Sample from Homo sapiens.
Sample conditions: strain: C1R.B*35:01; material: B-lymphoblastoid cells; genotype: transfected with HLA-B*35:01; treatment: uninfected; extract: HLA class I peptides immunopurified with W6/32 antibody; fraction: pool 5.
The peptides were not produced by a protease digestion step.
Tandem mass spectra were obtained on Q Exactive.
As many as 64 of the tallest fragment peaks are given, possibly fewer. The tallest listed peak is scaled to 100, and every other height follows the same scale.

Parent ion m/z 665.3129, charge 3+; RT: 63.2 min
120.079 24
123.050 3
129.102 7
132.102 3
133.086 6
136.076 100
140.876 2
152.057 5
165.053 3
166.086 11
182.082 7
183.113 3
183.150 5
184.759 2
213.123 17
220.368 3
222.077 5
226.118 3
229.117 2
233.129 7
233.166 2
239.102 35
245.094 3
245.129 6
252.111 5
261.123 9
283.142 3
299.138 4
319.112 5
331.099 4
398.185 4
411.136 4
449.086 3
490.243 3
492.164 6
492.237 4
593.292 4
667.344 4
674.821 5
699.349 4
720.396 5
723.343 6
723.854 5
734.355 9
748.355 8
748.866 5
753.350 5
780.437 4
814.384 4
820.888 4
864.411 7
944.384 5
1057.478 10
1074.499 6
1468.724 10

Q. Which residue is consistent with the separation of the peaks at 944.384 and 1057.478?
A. The step is 113.094; leucine or isoleucine (L/I) has residue mass 113.084 and matches it.

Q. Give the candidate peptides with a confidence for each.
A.
  YPHNGM[Oxidation]IDLKYFPYYG | near certain, 99%

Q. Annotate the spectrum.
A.
* 239.102 = y(2)
* 261.123 = b(2)
* 398.185 = b(3)
* 944.384 = b(8)
* 1057.478 = b(9)
* 593.292 = b(10)^2+
* 674.821 = b(11)^2+
* 748.355 = b(12)^2+
* 233.129 = a(2)
* 229.117 = int. ID
* 245.129 = int. FP
* 252.111 = int. HN
* 120.079 = Imm-F
* 136.076 = Imm-Y